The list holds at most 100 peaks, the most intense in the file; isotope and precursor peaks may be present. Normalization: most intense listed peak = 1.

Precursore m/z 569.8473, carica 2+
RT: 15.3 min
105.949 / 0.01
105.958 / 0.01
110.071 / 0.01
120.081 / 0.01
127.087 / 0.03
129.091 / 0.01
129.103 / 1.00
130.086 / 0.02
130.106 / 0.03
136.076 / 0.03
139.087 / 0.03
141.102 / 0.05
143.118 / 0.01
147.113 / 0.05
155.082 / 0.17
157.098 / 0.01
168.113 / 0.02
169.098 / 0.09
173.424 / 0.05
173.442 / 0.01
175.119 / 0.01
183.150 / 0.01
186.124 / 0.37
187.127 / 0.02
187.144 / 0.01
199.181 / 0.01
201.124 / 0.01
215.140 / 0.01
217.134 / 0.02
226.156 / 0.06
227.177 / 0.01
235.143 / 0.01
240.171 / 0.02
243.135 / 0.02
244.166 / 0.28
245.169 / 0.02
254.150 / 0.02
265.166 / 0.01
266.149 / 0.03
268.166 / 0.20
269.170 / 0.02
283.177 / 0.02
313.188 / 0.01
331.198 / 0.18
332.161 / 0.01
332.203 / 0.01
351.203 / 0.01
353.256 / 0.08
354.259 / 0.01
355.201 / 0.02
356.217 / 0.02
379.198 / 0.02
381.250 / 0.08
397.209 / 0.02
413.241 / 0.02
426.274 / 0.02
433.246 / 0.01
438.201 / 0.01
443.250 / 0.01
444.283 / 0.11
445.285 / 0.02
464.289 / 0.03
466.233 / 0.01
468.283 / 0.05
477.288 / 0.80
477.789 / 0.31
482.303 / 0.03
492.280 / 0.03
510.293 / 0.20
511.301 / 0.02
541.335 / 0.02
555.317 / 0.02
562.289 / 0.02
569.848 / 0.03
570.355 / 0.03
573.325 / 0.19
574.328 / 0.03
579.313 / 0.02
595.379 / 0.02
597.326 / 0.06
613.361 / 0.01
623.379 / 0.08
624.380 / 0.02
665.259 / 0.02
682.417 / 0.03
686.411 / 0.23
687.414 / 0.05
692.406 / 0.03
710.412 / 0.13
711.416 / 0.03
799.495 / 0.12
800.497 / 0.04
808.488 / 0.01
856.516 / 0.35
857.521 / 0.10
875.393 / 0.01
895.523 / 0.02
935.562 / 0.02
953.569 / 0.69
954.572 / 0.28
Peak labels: [(147.113, "y1"), (244.166, "y2"), (331.198, "y3"), (444.283, "y4"), (573.325, "y5"), (686.411, "y6"), (799.495, "y7"), (856.516, "y8"), (953.569, "y9"), (477.288, "y9^2+"), (541.335, "y10^2+"), (186.124, "b2"), (283.177, "b3"), (808.488, "b8"), (895.523, "b9"), (129.103, "y1-H2O"), (130.086, "y1-NH3"), (226.156, "y2-H2O"), (313.188, "y3-H2O"), (426.274, "y4-H2O"), (555.317, "y5-H2O"), (935.562, "y9-H2O"), (468.283, "y9-H2O^2+"), (168.113, "b2-H2O"), (169.098, "b2-NH3"), (265.166, "b3-H2O"), (266.149, "b3-NH3"), (569.848, "p^2+"), (127.087, "int. PG-CO"), (155.082, "int. PG"), (199.181, "int. LI-CO"), (201.124, "int. IS"), (215.140, "int. IE-CO"), (227.177, "int. LI"), (243.135, "int. IE"), (268.166, "int. PGL"), (356.217, "int. LIE"), (381.250, "int. PGLI"), (413.241, "int. GLIE"), (443.250, "int. IEIS"), (510.293, "int. PGLIE"), (623.379, "int. PGLIEI"), (130.106, "y1-H2O isotope"), (187.127, "b2 isotope"), (245.169, "y2 isotope"), (269.170, "int. PGL isotope"), (332.203, "y3 isotope"), (445.285, "y4 isotope"), (477.789, "y9^2+ isotope"), (511.301, "int. PGLIE isotope"), (570.355, "p^2+ isotope"), (574.328, "y5 isotope"), (624.380, "int. PGLIEI isotope"), (687.414, "y6 isotope"), (800.497, "y7 isotope"), (857.521, "y8 isotope"), (954.572, "y9 isotope")]
Call: GKPGLIEISPK
Confidence: 99%
Other candidates: n/a
PTMs: none
Formula: C52H91N13O15
Matched intensity: 87%
Backbone bonds with an ion: 10 of 10
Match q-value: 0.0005
Observed mass: 1137.680 Da
Stretches of unproven order: none

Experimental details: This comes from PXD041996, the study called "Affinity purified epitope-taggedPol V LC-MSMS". Sample: Arabidopsis thaliana. Conditions of this sample: strain: T87 cell line; material: cultured cells; genotype: stably expressing 3xFLAG-10xHis-NRPE1 and GFP; extract: anti-FLAG affinity purified Pol V complex; medium: JPL3 medium. The proteins had been digested by trypsin. MS2 spectra: HCD, acquired on Q Exactive.